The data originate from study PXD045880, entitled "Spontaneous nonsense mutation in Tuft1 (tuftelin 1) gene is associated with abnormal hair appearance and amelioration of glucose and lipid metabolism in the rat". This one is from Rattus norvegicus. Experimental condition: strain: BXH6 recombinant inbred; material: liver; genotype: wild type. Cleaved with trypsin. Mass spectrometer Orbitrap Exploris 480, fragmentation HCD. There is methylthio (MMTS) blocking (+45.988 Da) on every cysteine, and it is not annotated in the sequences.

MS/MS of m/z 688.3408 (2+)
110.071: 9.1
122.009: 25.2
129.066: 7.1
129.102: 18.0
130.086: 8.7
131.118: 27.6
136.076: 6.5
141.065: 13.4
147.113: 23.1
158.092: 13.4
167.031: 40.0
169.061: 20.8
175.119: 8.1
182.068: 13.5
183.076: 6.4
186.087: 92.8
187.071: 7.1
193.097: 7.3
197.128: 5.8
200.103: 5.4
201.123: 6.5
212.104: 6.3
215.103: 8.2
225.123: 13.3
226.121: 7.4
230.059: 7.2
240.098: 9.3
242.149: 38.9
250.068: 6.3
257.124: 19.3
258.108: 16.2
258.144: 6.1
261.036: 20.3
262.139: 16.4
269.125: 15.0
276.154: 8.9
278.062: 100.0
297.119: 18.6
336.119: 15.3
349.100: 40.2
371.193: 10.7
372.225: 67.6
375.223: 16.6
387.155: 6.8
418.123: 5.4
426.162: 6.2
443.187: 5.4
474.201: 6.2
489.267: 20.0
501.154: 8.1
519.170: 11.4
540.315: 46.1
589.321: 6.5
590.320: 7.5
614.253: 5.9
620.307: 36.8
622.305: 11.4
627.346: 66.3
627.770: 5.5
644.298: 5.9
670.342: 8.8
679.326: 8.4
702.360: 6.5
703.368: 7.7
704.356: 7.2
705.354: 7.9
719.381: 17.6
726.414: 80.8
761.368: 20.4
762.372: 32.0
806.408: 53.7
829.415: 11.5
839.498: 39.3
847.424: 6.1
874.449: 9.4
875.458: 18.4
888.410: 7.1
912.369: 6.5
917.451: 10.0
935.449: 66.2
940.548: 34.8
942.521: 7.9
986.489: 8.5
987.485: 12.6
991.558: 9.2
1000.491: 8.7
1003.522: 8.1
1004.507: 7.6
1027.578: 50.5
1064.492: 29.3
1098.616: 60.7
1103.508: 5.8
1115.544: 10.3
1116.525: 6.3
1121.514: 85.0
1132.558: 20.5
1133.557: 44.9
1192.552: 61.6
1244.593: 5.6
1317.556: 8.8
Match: CQASTIVSPAPGAK, high
Formula: C57H98N16O19S2
Calculated mass: 1374.6636 Da
Error: +2.5 ppm
Share of listed intensity explained: 36%
Measured neutral mass: 1374.667 Da
Stretches of unproven order: C1-Q2, P9-A10, P11-A13
Marked peaks: 122.01 is a1; 129.10 is y1-H2O; 130.09 is y1-NH3; 147.11 is y1; 201.12 is y2-NH3; 250.07 is a2; 258.14 is y3-NH3; 261.04 is b2-NH3; 278.06 is b2; 349.10 is b3; 372.23 is y4; 418.12 is b4-H2O; 519.17 is b5-H2O; 540.32 is y6; 627.35 is y7; 726.41 is y8; 839.50 is y9; 940.55 is y10; 1027.58 is y11; 1098.62 is y12
Likely co-fragmented peptide: ANAGEESVMNLDK (2+, m/z 689.32): 186.09 is b2; 257.12 is b3; 262.14 is y2; 375.22 is y3; 443.19 is b5; 489.27 is y4; 620.31 is y5; 719.38 is y6; 806.41 is y7; 935.45 is y8; 1064.49 is y9; 1121.51 is y10; 1192.55 is y11